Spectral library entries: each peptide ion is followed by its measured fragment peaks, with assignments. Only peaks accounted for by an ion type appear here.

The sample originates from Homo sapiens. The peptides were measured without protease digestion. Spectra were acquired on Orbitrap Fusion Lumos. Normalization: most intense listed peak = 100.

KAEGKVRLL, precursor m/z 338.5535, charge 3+
102.055 / 7 = imm(E),
132.102 / 7 = y(1),
173.092 / 24 = internal AE-CO,
183.112 / 5 = b(2)-NH3,
186.123 / 17 = internal GK,
201.086 / 14 = internal AE,
256.176 / 7 = internal VR,
312.154 / 6 = b(3)-NH3,
343.239 / 9 = y(6)++,
384.259 / 7 = y(3)-NH3,
401.286 / 45 = y(3),
443.280 / 7 = y(8)++,
500.354 / 100 = y(4),
685.470 / 77 = y(6),
796.500 / 17 = y(7)-H2O
How sure: 0.95

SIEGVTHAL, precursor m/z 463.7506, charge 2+
110.071 / 5 = imm(H),
132.102 / 2 = y(1),
173.128 / 100 = a(2),
201.123 / 17 = b(2),
209.103 / 5 = internal HA,
239.114 / 6 = internal TH,
310.151 / 3 = internal THA,
340.197 / 21 = y(3),
395.203 / 4 = internal GVTH,
441.244 / 14 = y(4),
597.335 / 18 = y(6),
708.368 / 19 = y(7)-H2O,
726.376 / 39 = y(7)
How sure: 0.99

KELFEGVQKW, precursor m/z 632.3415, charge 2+
159.092 / 2 = imm(W),
205.097 / 3 = y(1),
240.134 / 9 = b(2)-H2O,
257.160 / 2 = internal QK,
258.144 / 2 = b(2),
333.192 / 7 = y(2),
371.228 / 3 = b(3),
444.222 / 1 = y(3)-NH3,
461.250 / 2 = y(3),
518.297 / 3 = b(4),
617.341 / 4 = y(5),
623.336 / 2 = prec-H2O++,
647.340 / 4 = b(5),
704.361 / 3 = b(6),
746.383 / 4 = y(6),
775.437 / 2 = a(7),
785.420 / 1 = b(7)-H2O,
786.410 / 1 = b(7)-NH3,
803.431 / 12 = b(7),
893.452 / 7 = y(7),
913.478 / 2 = b(8)-H2O,
914.465 / 3 = b(8)-NH3,
931.489 / 19 = b(8),
1006.535 / 12 = y(8),
1042.559 / 1 = b(9)-NH3,
1059.583 / 9 = b(9),
1118.560 / 1 = y(9)-NH3,
1135.578 / 10 = y(9),
1263.673 / 100 = prec
How sure: 0.99